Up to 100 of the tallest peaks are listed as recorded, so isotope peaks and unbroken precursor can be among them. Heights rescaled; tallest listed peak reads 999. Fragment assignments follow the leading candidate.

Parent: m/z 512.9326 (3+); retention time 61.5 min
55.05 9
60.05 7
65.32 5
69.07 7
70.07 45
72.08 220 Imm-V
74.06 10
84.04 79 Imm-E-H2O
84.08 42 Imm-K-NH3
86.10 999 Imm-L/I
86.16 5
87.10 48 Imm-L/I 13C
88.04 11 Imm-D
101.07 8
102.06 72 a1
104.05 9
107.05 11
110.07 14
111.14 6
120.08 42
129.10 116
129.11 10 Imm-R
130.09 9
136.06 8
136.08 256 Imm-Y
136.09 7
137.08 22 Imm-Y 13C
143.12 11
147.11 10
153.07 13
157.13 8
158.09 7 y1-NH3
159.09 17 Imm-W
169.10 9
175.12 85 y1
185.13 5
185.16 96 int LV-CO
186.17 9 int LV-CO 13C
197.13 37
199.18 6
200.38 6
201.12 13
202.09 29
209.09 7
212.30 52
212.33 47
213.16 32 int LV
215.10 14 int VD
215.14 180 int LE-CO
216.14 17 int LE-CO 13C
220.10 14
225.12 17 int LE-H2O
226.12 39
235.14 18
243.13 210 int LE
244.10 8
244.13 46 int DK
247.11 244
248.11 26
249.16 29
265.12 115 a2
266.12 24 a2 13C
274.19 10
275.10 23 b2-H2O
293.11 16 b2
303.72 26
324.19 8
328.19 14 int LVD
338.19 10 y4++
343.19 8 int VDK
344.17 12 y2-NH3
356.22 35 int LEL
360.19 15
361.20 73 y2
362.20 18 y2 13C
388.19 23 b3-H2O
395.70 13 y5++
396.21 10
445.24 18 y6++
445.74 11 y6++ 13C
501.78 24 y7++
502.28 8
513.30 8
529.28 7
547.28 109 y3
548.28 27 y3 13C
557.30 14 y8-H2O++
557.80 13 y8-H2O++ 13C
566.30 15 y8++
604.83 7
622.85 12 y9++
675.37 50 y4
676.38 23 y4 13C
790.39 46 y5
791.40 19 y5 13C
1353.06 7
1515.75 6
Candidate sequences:
  EYLELVDKWWR (confidence 0.99)
Mods: none
Molecular formula: C74H105N17O19
Monoisotopic mass: 1535.7773 Da
Mass error: -0.8 ppm
Matched intensity: 75%
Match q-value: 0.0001
Organism: Fructobacillus tropaeoli
Precursor neutral mass: 1535.776 Da
Residues whose order the peaks leave open: E1-Y2

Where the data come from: The sample was sourced from Fructobacillus tropaeoli. Conditions of this sample: strain: CRL 2034; material: cell-free extract; medium: MRSf; time: 24 h growth; extract: size-exclusion chromatography selenium peak fraction, trypsin digest. The proteins underwent trypsin digestion. Spectra from Q Exactive HF, fragmentation method HCD.